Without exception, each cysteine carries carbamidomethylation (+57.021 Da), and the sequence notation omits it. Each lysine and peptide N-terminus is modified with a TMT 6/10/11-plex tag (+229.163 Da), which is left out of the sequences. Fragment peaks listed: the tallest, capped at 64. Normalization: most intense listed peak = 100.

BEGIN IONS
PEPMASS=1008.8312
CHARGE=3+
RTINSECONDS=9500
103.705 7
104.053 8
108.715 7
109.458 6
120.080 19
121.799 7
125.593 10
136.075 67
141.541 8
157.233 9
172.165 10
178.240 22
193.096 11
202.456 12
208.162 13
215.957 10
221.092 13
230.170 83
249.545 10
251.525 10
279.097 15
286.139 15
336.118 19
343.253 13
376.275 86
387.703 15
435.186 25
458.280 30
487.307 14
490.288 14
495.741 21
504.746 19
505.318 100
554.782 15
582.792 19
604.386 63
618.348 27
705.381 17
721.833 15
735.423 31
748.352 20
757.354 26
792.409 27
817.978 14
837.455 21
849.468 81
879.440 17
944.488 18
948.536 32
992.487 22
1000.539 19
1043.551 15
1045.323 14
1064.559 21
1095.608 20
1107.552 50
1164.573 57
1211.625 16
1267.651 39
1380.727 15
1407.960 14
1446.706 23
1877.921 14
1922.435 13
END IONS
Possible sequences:
1. IM(+15.99)QSSSEVGYDAMLGDFVNMVEK | high
Modified residues: oxidation on M2 | Elemental formula: C125[13C]8H212N28[15N]2O43S3 | Bond coverage: 17 of 22 | Source protein: 60 kDa heat shock protein, mitochondrial (A0ABI7YC12) | Measured neutral mass: 3023.472 Da | Order not shown by the fragments: E7-V8, Y10-M13, G15-D16
Peaks accounted for:
104.053  immonium M
120.080  immonium F
136.075  immonium Y
193.096  internal GY-CO
221.092  internal GY
230.170  intact tag
279.097  internal YD
286.139  internal EVG
336.118  internal GYD
343.253  b1
376.275  y1
435.186  internal VGYD
487.307  y2-H2O
490.288  b2
505.318  y2
604.386  y3
618.348  b3
705.381  b4
735.423  y4
792.409  b5
849.468  y5
879.440  b6
944.488  b7-CH4SO
948.536  y6
1043.551  b8-CH4SO
1095.608  y7
1107.552  b8
1164.573  b9
1267.651  y9
1380.727  y10

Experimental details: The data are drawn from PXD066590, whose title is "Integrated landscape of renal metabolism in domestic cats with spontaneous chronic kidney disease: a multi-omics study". Species sampled: Felis catus. Sample conditions: material: kidney cortex. Protease for the digest: trypsin. The data come from Orbitrap Fusion Lumos.